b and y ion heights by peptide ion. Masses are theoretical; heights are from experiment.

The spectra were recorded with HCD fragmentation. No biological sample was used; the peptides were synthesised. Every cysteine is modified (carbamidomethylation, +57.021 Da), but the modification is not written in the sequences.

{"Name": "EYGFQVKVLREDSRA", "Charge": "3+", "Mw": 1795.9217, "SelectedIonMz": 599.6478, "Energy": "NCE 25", "peaks": [[752.915, 100, "y13++"], [732.878, 25, "b12++"], [724.404, 25, "y12++"], [650.870, 31, "y11++"], [586.841, 25, "y10++"], [537.307, 19, "y9++"], [473.259, 6, "y8++"], [333.188, 31, "y3"], [293.113, 12, "b2"]]}

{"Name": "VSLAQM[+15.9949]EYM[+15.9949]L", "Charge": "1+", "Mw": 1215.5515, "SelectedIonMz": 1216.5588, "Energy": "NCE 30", "peaks": [[938.429, 35, "b8"], [775.365, 100, "b7"], [718.279, 50, "y5"], [646.323, 37, "b6"], [499.287, 54, "b5"], [442.201, 94, "y3"], [371.229, 69, "b4"], [300.192, 33, "b3"], [279.137, 73, "y2"]]}

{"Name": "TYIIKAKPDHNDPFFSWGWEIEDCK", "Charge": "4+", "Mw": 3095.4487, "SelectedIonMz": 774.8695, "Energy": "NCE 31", "peaks": [[1309.552, 10, "y10"], [1059.526, 37, "b18++"], [1036.440, 96, "y8"], [1030.593, 13, "b9"], [979.419, 56, "y7"], [937.975, 43, "b16++"], [820.925, 46, "b14++"], [793.340, 99, "y6"], [747.391, 22, "b13++"], [698.865, 36, "b12++"], [690.419, 13, "b6"], [664.297, 97, "y5"], [641.351, 13, "b11++"], [551.213, 74, "y4"], [491.286, 23, "b4"], [490.213, 8, "y7++"], [422.170, 53, "y3"], [378.202, 68, "b3"], [307.143, 90, "y2"], [265.118, 100, "b2"], [147.113, 46, "y1"]]}

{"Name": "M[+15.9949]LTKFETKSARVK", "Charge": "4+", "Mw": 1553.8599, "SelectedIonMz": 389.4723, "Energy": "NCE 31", "peaks": [[1065.605, 3, "y9"], [918.537, 4, "y8"], [789.494, 9, "y7"], [688.446, 9, "y6"], [647.878, 9, "y11++"], [597.354, 14, "y10++"], [560.352, 100, "y5"], [533.306, 49, "y9++"], [469.949, 13, "y12+++"], [459.772, 14, "y8++"], [437.236, 3, "b11+++"], [432.254, 41, "y11+++"], [402.282, 6, "y3"], [398.572, 4, "y10+++"], [395.251, 46, "y7++"], [355.873, 14, "y9+++"], [344.727, 17, "y6++"], [280.679, 25, "y5++"], [263.836, 35, "y7+++"], [261.127, 6, "b2"], [246.181, 4, "y2"], [237.163, 1, "y4++"], [230.154, 17, "y6+++"], [147.113, 17, "y1"]]}

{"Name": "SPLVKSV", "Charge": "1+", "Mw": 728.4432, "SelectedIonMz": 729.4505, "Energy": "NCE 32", "peaks": [[642.419, 3, "y6"], [612.372, 18, "b6"], [545.366, 2, "y5"], [525.340, 11, "b5"], [432.282, 12, "y4"], [397.245, 45, "b4"], [333.213, 40, "y3"], [298.176, 100, "b3"], [205.118, 1, "y2"], [185.092, 13, "b2"]]}

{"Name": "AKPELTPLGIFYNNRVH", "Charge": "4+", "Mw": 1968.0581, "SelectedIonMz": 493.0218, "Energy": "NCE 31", "peaks": [[1232.653, 2, "y10"], [1119.569, 14, "y9"], [1062.548, 4, "y8"], [949.464, 45, "y7"], [907.525, 3, "b9"], [802.395, 47, "y6"], [737.419, 2, "b7"], [715.881, 2, "y12++"], [665.357, 47, "y11++"], [640.366, 39, "b6"], [639.332, 45, "y5"], [633.348, 2, "y16+++"], [616.830, 38, "y10++"], [605.337, 5, "b16+++"], [560.288, 100, "y9++"], [539.319, 30, "b5"], [531.778, 13, "y8++"], [525.289, 17, "y4"], [477.589, 1, "y12+++"], [475.236, 81, "y7++"], [443.907, 62, "y11+++"], [426.235, 10, "b4"], [411.246, 7, "y3"], [401.701, 24, "y6++"], [369.213, 11, "b7++"], [320.687, 10, "b6++"], [320.170, 4, "y5++"], [317.159, 1, "y7+++"], [297.192, 3, "b3"], [255.145, 8, "y2"], [200.139, 22, "b2"], [156.077, 88, "y1"]]}

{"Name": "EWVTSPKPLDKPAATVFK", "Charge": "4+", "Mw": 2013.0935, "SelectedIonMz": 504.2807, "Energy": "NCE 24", "peaks": [[800.459, 1, "y15++"], [749.935, 3, "y14++"], [733.424, 5, "y7"], [706.419, 6, "y13++"], [629.024, 1, "y17+++"], [593.845, 12, "y11++"], [566.998, 69, "y16+++"], [533.975, 100, "y15+++"], [500.292, 44, "y14+++"], [494.297, 1, "y4"], [471.282, 9, "y13+++"], [431.263, 2, "y8++"], [396.233, 3, "y11+++"], [367.216, 10, "y7++"], [316.129, 2, "b2"], [147.113, 2, "y1"]]}

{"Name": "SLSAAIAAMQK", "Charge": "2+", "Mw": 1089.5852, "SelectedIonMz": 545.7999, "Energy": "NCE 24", "peaks": [[890.476, 100, "y9"], [803.444, 24, "y8"], [732.407, 39, "y7"], [661.370, 37, "y6"], [614.351, 3, "b7"], [548.286, 40, "y5"], [543.314, 8, "b6"], [502.284, 2, "y10++"], [477.249, 17, "y4"], [445.742, 8, "y9++"], [430.230, 13, "b5"], [406.212, 9, "y3"], [359.193, 6, "b4"], [288.155, 13, "b3"], [275.171, 4, "y2"], [201.123, 47, "b2"], [147.113, 17, "y1"]]}

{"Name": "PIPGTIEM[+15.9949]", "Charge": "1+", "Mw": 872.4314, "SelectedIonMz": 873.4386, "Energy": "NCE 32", "peaks": [[776.386, 2, "y7"], [663.302, 100, "y6"], [579.350, 2, "b6"], [466.266, 6, "b5"], [408.180, 7, "y3"], [295.096, 11, "y2"], [211.144, 7, "b2"], [166.053, 8, "y1"]]}